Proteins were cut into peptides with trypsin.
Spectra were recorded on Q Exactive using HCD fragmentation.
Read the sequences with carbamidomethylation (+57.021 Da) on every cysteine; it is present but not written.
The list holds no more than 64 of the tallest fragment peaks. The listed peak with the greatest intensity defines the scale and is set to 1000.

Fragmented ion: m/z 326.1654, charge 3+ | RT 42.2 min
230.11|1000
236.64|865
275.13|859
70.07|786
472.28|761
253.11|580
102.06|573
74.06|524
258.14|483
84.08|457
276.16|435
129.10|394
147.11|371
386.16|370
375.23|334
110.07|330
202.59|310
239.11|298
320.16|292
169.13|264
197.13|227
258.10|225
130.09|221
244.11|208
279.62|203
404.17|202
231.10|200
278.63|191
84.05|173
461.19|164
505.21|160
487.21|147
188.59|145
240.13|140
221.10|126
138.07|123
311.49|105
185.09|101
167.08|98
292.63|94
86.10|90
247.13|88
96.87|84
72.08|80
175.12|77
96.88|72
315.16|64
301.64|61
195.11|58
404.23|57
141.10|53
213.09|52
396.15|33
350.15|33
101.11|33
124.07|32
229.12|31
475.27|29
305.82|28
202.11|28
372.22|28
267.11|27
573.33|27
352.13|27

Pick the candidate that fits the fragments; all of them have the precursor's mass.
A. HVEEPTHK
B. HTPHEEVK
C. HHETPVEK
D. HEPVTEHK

Candidate C: HHETPVEK.

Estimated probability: 90%
Interpreted peaks: 236.64 y4^2, 275.13 b2, 70.07 immonium P, 472.28 y4, 253.11 b4^2, 102.06 immonium E, 74.06 y1^2, 258.14 y2-18, 84.08 immonium K-17, 276.16 y2, 129.10 y1-18, 147.11 y1, 386.16 b3-18, 375.23 y3, 110.07 immonium H, 202.59 b3^2, 239.11 int HE-28, 320.16 precursor-18^3, 169.13 int PV-28, 197.13 int PV, 130.09 y1-17, 244.11 b4-18^2, 404.17 b3, 231.10 int ET, 84.05 immonium E-18, 505.21 b4, 487.21 b4-18, 138.07 b2^2, 292.63 b5-18^2, 247.13 a2, 72.08 immonium V, 301.64 b5^2, 213.09 int ET-18, 101.11 immonium K, 229.12 int VE, 267.11 int HE, 573.33 y5